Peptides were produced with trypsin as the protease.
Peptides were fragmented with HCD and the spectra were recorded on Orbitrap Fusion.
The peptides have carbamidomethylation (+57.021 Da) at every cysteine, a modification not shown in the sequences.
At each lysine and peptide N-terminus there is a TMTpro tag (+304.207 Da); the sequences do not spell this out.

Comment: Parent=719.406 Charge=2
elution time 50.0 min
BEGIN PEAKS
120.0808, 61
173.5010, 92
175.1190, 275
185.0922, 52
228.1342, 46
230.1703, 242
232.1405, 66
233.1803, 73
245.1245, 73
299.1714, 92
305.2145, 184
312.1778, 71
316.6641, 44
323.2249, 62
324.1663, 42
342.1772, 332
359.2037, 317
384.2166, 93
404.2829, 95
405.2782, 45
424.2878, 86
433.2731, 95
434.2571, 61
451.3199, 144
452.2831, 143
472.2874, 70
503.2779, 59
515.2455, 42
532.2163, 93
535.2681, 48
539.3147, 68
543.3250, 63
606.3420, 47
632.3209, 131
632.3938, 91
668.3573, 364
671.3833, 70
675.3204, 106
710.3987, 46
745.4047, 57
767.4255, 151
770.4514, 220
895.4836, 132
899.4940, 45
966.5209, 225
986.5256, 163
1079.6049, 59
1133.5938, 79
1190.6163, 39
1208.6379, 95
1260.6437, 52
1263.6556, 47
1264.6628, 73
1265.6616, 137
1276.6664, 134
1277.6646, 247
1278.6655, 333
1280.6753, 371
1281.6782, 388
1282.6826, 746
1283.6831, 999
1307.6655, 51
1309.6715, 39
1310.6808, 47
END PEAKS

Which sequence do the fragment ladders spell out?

The precursor appears at m/z 719.406 with charge 2+; its neutral mass is 1436.797 Da.

y series, C-terminal end first, starting from the mass of water plus a proton (19.018):
y1 175.1190: +156.1012 = R
y3 359.2037: +184.0847 = a mass that would fit P + S
y4 472.2874: +113.0837 = L/I
y5 543.3250: +71.0376 = A
y6 671.3833: +128.0583 = Q
y7 770.4514: +99.0681 = V
y8 899.4940: +129.0426 = E
y9 986.5256: +87.0316 = S
Taking the last y ion from MH+ leaves 451.28 = F with the terminal +304.21

b series, reading in from the N-terminus, initial value a proton (1.007):
b1 452.2831: +451.2758 = F with the terminal +304.21
b2 539.3147: +87.0316 = S
b3 668.3573: +129.0426 = E
b4 767.4255: +99.0682 = V
b5 895.4836: +128.0581 = Q
b6 966.5209: +71.0373 = A
b7 1079.6049: +113.0840 = L/I
Step from the final b ion to the whole peptide (MH+ - H2O): 340.19 = an unread stretch

Result: FSEVQAL<184.0847>R, incomplete where a mass is shown. Leu and Ile weigh the same, so both are written L.

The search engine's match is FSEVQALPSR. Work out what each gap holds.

Gap 184.0847 -> PS (184.085)
Its calculated mass is 1436.795 Da, and the precursor gives 1436.797.

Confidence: 99%
What each peak is: 668.36 [b3+], 342.18 [y3-NH3+], 359.20 [y3+], 175.12 [y1+], 966.52 [b6+], 770.45 [y7+], 305.21 [cleaved tag], 986.53 [y9+], 767.43 [b4+], 452.28 [b1+], 895.48 [b5+], 299.17 [VQA internal], 424.29 [a1+], 245.12 [y2-NH3+], 472.29 [y4+], 671.38 [y6+], 539.31 [b2+], 543.33 [y5+], 120.08 [imm(F)], 1079.60 [b7+], 710.40 [precursor-H2O++], 899.49 [y8+]